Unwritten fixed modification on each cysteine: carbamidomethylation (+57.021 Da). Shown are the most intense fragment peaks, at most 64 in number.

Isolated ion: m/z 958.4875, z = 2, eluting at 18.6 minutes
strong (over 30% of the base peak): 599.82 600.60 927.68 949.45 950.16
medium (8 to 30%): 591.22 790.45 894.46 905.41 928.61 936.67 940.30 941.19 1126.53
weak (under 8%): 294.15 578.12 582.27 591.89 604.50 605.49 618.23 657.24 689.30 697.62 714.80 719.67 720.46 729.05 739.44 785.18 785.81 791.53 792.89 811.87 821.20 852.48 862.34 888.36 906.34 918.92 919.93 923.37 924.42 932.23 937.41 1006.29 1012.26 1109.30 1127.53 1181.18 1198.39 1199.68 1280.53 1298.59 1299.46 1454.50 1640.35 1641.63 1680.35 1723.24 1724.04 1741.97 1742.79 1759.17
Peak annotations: 689.30 y7, 790.45 y8 +T, 905.41 y9 +D, 599.82 y11^2+ +HR, 792.89 y15^2+, 1126.53 b10, 1298.59 b12 +TA, 729.05 b14^2+ +SA, 1741.97 b17 +IAT, 888.36 y9-17, 1109.30 b10-17, 1199.68 a11, 591.22 y11-18^2+ or y11-17^2+, 949.45 precursor-18^2+, 791.53 y8 M+1, 906.34 y9 M+1, 1127.53 b10 M+1, 1742.79 b17 M+1
First choice: TVMITGDHRDTASAIATR 99%
Elemental formula: C78H134N26O28S; Calculated monoisotopic mass: 1914.9582 Da; Precursor error: +1.2 ppm; Backbone bonds with an ion: 8 of 17; Source protein: P-type Ca(2+) transporter (C8U37_10563, A0A2T5IMW7); Measured neutral mass: 1914.960 Da; Order not fixed by the main ion series: T1-M3, I4-D7, H8-R9, S13-A14, I15-T17

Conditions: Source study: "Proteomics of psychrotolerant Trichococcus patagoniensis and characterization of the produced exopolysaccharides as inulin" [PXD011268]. Species: Trichococcus patagoniensis. Cleaved with trypsin. Setup: LTQ Orbitrap, CID. Fragment m/z values are accurate only to about 0.5.